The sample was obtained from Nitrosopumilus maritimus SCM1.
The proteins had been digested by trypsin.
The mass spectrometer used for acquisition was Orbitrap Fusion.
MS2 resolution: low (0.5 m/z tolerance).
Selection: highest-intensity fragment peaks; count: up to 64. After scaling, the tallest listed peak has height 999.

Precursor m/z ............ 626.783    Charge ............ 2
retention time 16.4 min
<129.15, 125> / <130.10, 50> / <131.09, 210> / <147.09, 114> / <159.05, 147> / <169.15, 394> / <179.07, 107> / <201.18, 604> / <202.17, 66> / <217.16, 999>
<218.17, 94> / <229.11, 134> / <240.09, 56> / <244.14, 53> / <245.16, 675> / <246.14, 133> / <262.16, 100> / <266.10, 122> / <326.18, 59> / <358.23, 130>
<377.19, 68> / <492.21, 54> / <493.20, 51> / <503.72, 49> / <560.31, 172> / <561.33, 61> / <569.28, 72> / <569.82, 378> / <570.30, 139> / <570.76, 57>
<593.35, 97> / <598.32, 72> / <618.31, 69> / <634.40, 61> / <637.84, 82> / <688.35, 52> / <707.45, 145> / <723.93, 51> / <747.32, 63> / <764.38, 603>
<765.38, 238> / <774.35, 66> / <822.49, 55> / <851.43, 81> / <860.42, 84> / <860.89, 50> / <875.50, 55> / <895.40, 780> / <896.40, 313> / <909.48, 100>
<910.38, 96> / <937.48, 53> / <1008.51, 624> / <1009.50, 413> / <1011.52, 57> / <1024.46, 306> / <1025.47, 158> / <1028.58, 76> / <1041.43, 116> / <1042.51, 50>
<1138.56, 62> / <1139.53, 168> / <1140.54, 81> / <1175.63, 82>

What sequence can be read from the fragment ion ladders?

The precursor at m/z 626.783 with charge 2+ has a neutral mass of 1251.551 Da.

Stepping through the y ions from the C-terminus, beginning from water plus a proton (19.018):
y1 147.09: +128.07 = K/Q
y2 262.16: +115.07 = D
y3 377.19: +115.03 = D
y4 492.21: +115.02 = D
y5 593.35: +101.14 = T
y6 707.45: +114.10 = N
y7 764.38: +56.93 = G
y8 895.40: +131.02 = M
y9 1008.51: +113.11 = L/I
y10 1139.53: +131.02 = M
Taking the last y ion from MH+ leaves 113.03 = L/I

Reading from the N-terminal end, the b series starts at a proton (1.007):
b2 245.16: +244.15 = a gap consistent with D + E, or F + P, or L/I + M, or M(+15.99) + P
b3 358.23: +113.07 = L/I

Spectrum assigned to IMIMGNTDDDK (calc. 1251.548 Da). The ladders do not distinguish L from I or K from Q.

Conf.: very high, 99%
Peak labels:
y1-H2O	129.15
y1	147.09
a2	217.16
y2-H2O	244.14
b2	245.16
y2	262.16
b3	358.23
y3	377.19
y4	492.21
y10(2+)	570.30
y5	593.35
y6	707.45
y7-NH3	747.32
y7	764.38
y7 13C	765.38
y8	895.40
y8 13C	896.40
y9	1008.51
y9 13C	1009.50
y10	1139.53
y10 13C	1140.54